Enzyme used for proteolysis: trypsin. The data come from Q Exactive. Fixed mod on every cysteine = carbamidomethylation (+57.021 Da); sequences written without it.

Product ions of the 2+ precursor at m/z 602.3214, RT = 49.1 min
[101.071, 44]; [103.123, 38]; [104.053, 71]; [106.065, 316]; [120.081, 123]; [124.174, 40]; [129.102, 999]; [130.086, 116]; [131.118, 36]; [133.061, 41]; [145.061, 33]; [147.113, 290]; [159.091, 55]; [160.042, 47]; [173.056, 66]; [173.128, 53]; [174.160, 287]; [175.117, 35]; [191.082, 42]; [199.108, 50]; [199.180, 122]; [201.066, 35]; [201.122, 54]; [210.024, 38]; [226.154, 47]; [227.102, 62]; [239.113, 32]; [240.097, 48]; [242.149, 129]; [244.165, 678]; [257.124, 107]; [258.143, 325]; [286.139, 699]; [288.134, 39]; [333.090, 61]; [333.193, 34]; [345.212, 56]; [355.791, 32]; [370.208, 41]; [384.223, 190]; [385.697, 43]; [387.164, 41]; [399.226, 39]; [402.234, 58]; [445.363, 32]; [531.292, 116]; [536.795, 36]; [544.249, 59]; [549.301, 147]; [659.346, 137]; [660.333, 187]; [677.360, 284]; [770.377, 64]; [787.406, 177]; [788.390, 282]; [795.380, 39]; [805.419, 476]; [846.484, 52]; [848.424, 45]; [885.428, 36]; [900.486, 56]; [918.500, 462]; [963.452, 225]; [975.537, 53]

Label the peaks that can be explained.
147.113 y1; 244.165 y2; 345.212 y3; 402.234 y4; 549.301 y5; 677.360 y6; 805.419 y7; 918.500 y8; 173.056 b2; 286.139 b3; 399.226 b4; 129.102 y1-H2O; 130.086 y1-NH3; 226.154 y2-H2O; 384.223 y4-H2O; 531.292 y5-H2O; 659.346 y6-H2O; 660.333 y6-NH3; 787.406 y7-H2O; 788.390 y7-NH3; 900.486 y8-H2O; 145.061 a2; 258.143 a3; 199.108 int TP; 242.149 int IQ; 257.124 int QQ; 370.208 int IQQ; 101.071 immonium Q; 120.081 immonium F

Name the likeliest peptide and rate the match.
DGIIQQFGTPK, very high

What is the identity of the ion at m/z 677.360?
The annotation at m/z 677.360 is y6, which stands for the last 6 residues (QFGTPK), charge 1+.

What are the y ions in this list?
y1, y2, y3, y4, y5, y6, y7 and y8.

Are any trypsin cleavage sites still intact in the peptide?
None.

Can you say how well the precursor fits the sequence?
Calculated m/z: 602.3220; error: -1.1 ppm.